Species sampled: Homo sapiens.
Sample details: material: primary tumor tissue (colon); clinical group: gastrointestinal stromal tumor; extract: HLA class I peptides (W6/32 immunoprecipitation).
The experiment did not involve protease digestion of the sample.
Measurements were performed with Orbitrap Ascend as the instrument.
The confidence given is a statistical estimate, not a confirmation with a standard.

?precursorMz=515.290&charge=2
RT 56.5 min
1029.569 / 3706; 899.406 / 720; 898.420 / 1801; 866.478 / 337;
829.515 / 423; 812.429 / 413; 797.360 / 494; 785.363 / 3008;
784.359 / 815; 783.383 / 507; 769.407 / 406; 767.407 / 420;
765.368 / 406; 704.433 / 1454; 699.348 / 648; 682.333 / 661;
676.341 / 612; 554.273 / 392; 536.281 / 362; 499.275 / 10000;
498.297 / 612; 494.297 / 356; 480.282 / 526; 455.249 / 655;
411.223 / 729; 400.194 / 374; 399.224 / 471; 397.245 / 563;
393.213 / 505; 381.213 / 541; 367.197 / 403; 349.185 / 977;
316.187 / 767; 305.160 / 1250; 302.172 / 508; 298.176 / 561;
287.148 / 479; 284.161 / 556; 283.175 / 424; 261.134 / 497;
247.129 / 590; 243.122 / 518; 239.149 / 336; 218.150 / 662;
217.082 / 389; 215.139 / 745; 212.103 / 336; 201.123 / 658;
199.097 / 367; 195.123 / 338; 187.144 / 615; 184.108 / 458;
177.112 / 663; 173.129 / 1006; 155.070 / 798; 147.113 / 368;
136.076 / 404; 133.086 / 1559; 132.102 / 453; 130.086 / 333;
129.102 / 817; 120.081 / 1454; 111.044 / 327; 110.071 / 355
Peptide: HSTPYLLAK (high, 90%)
Mods: none | Calculated monoisotopic mass: 1028.5655 Da | Explained intensity: 19% | Bonds covered: 5 of 8 | Source protein: Arf-GAP with Rho-GAP domain, ANK repeat and PH domain-containing protein 2 (ARAP2, Q8WZ64) | Precursor neutral mass: 1028.565 Da | Stretches of unproven order: H1-T3, Y5-L6
Peak assignments:
1029.569 / 3706 p; 899.406 / 720 unknown; 898.420 / 1801 unknown; 866.478 / 337 unknown;
829.515 / 423 unknown; 812.429 / 413 b7; 797.360 / 494 unknown; 785.363 / 3008 unknown;
784.359 / 815 unknown; 783.383 / 507 unknown; 769.407 / 406 unknown; 767.407 / 420 unknown;
765.368 / 406 unknown; 704.433 / 1454 y6; 699.348 / 648 b6; 682.333 / 661 unknown;
676.341 / 612 unknown; 554.273 / 392 unknown; 536.281 / 362 unknown; 499.275 / 10000 unknown;
498.297 / 612 unknown; 494.297 / 356 unknown; 480.282 / 526 unknown; 455.249 / 655 unknown;
411.223 / 729 unknown; 400.194 / 374 unknown; 399.224 / 471 unknown; 397.245 / 563 unknown;
393.213 / 505 unknown; 381.213 / 541 unknown; 367.197 / 403 unknown; 349.185 / 977 unknown;
316.187 / 767 unknown; 305.160 / 1250 unknown; 302.172 / 508 unknown; 298.176 / 561 unknown;
287.148 / 479 unknown; 284.161 / 556 unknown; 283.175 / 424 unknown; 261.134 / 497 unknown;
247.129 / 590 unknown; 243.122 / 518 unknown; 239.149 / 336 unknown; 218.150 / 662 y2;
217.082 / 389 unknown; 215.139 / 745 unknown; 212.103 / 336 b4++; 201.123 / 658 y2-NH3;
199.097 / 367 unknown; 195.123 / 338 unknown; 187.144 / 615 unknown; 184.108 / 458 unknown;
177.112 / 663 unknown; 173.129 / 1006 unknown; 155.070 / 798 unknown; 147.113 / 368 y1;
136.076 / 404 immonium Y; 133.086 / 1559 unknown; 132.102 / 453 unknown; 130.086 / 333 y1-NH3;
129.102 / 817 y1-H2O; 120.081 / 1454 unknown; 111.044 / 327 unknown; 110.071 / 355 immonium H